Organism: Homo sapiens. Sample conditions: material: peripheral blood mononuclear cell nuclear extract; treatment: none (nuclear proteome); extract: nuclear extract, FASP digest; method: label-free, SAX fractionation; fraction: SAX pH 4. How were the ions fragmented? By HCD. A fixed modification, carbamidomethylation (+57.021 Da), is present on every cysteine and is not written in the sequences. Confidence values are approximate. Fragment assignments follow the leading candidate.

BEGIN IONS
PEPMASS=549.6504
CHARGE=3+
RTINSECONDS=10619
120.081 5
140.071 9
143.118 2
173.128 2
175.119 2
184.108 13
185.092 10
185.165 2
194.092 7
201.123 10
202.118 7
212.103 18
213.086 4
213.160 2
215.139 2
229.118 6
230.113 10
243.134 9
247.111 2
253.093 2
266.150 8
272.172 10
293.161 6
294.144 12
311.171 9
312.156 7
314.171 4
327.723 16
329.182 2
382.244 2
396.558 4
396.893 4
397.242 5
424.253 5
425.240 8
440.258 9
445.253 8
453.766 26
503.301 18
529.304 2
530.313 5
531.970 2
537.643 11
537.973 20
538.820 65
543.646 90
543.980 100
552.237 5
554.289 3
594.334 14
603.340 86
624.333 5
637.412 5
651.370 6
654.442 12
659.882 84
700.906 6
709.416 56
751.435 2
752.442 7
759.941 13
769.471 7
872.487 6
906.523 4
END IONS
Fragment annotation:
- 175.119: y1+ +R
- 272.172: y2+ +P
- 654.442: y5+ +LLR
- 327.723: y5++
- 769.471: y6+ +D
- 906.523: y7+ +H
- 453.766: y7++
- 503.301: y8++ +V
- 538.820: y9++ +A
- 603.340: y10++ +E
- 659.882: y11++ +L
- 440.258: y11+++
- 709.416: y12++ +V
- 759.941: y13++ +T
- 230.113: b2+ +QT
- 329.182: b3+ +V
- 637.412: y5-NH3+
- 752.442: y6-NH3+
- 445.253: y7-NH3++
- 594.334: y10-H2O++
- 651.370: y11-NH3++
- 700.906: y12-NH3++
- 751.435: y13-NH3++
- 212.103: b2-H2O+
- 213.086: b2-NH3+
- 311.171: b3-H2O+
- 312.156: b3-NH3+
- 424.253: b4-H2O+
- 425.240: b4-NH3+
- 624.333: b6-H2O+
- 202.118: a2+
- 543.646: precursor-H2O+++
- 173.128: TV-CO internal
- 185.165: VL-CO internal
- 201.123: TV internal
- 213.160: VL internal
- 215.139: LE-CO internal
- 229.118: DL internal
- 243.134: LE internal
- 253.093: HD internal
- 314.171: LEA internal
- 543.980: precursor-H2O+++ isotope
Potential peptides:
1. QTVLEAVHDLLRPR (0.99)
Mods: none
Precursor mass error: +1.8 ppm
Intensity explained: 84%
Bonds covered: 11 of 13